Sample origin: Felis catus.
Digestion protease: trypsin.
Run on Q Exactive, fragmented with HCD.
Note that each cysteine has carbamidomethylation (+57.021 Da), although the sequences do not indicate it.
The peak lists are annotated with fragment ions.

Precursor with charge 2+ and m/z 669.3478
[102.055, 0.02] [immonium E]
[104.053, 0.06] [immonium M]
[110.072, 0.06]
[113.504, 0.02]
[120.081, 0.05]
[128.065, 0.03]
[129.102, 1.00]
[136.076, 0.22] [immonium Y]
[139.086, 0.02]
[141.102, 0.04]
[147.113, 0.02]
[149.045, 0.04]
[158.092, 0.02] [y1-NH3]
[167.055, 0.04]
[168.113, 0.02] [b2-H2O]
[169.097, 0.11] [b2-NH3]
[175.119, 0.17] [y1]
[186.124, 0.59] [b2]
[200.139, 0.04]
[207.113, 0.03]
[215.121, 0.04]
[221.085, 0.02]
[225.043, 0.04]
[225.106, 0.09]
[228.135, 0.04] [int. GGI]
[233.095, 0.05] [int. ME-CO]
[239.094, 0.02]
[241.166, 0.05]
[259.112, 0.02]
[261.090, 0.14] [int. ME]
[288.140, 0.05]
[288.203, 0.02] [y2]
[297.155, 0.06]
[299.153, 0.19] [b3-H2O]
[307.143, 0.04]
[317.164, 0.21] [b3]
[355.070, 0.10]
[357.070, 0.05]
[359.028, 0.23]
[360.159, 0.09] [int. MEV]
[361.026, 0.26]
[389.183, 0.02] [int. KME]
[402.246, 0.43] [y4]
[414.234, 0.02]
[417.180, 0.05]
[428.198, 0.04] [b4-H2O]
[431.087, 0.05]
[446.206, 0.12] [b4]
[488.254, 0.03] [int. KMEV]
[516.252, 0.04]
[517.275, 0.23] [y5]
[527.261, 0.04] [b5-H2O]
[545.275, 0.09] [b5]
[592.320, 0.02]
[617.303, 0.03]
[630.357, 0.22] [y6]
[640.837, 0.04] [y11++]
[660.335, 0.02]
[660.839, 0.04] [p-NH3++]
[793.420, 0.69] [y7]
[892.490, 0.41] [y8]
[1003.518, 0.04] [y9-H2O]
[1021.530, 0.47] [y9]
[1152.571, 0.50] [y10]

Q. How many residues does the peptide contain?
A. It has 12 residues.

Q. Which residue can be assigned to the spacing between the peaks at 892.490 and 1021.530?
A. Measured gap 129.040 versus residue mass 129.043: a match to glutamate (E).

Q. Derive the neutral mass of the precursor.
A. In daltons, 1336.681, from (m/z − 1.00728) × 2.

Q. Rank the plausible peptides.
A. GKMEVYLDGGIR [secure]

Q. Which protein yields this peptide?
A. FMN hydroxy acid dehydrogenase domain-containing protein (HAO2, A0ABI8A0E3), residues 272 to 283.

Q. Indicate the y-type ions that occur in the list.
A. y1, y2, y4, y5, y6, y7, y8, y9, y10 and y11.

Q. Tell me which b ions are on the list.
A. b2, b3, b4 and b5.

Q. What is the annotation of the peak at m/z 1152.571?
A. The m/z 1152.571 peak is y10, meaning the last 10 residues (MEVYLDGGIR), charge 1+.